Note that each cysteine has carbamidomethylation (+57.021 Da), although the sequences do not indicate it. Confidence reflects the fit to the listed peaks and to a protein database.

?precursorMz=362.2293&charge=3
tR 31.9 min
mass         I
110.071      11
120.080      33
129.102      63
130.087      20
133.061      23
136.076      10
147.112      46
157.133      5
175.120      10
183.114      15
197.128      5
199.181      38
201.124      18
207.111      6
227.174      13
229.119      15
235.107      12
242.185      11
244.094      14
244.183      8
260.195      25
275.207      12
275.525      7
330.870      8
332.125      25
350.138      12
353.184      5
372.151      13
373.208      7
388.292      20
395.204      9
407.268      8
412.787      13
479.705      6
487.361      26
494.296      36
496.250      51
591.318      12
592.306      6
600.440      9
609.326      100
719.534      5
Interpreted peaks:
- 147.112: y1
- 275.207: y2
- 388.292: y3
- 487.361: y4
- 244.183: y4²⁺
- 600.440: y5
- 244.094: b2
- 372.151: b3
- 129.102: y1-H2O
- 130.087: y1-NH3
- 412.787: y7-NH3²⁺
Candidate: DQQLLVLKK
Estimated confidence: 0.99
Also possible: none
Explained intensity: 31%

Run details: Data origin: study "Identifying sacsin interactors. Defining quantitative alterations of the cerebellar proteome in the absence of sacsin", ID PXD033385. Organisms in this study: Homo sapiens and Mus musculus. Sample conditions: strain: C57BL/6; material: cerebellum; genotype: Sacs knockout; extract: whole tissue lysate (8 M urea); method: Orbitrap Exploris 480. Digestion was done with trypsin. The data were collected using HCD fragmentation.